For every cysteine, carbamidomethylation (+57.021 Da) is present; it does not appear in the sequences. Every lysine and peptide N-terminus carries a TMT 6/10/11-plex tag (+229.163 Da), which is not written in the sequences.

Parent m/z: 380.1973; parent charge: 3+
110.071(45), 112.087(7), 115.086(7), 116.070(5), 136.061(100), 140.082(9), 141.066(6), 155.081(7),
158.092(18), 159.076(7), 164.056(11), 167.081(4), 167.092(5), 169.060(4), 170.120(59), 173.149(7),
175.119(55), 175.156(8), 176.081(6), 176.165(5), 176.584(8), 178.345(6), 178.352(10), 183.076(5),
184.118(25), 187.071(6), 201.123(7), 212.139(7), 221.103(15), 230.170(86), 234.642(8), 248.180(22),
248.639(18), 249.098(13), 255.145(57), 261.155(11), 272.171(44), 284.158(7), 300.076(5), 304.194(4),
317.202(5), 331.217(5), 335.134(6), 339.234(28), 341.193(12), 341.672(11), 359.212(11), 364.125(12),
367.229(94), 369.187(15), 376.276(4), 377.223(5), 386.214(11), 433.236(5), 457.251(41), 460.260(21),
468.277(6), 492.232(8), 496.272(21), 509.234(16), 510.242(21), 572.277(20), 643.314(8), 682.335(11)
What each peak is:
175.12,y1
272.17,y2
386.21,y3
457.25,y4
572.28,y5
643.31,y6
367.23,b1
184.12,b1^2+
496.27,b2
248.64,b2^2+
284.16,b3^2+
682.34,b4
341.67,b4^2+
158.09,y1-17
255.15,y2-17
369.19,y3-17
339.23,a1
468.28,a2
159.08,AD-28 internal
187.07,AD internal
110.07,imm. H
112.09,imm. R-17
230.17,intact tag
Proposed sequence: HEADANPR
Est. probability: 99%
PTMs: only the fixed ones
Formula: C44[13C]4H76N15[15N]O16
Monoisotopic mass: 1137.5730 Da
Error: -2.5 ppm
Share of listed intensity explained: 56%
Bonds covered: 7 of 7
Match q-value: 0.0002
From protein: MAGUK p55 subfamily member 7 (MPP7, Q5T2T1)
Organism: Homo sapiens
Observed mass: 1137.570 Da

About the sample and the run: The study's record names Homo sapiens and Mus musculus. Proteins were digested with trypsin. Spectra from LTQ Orbitrap, fragmentation method HCD.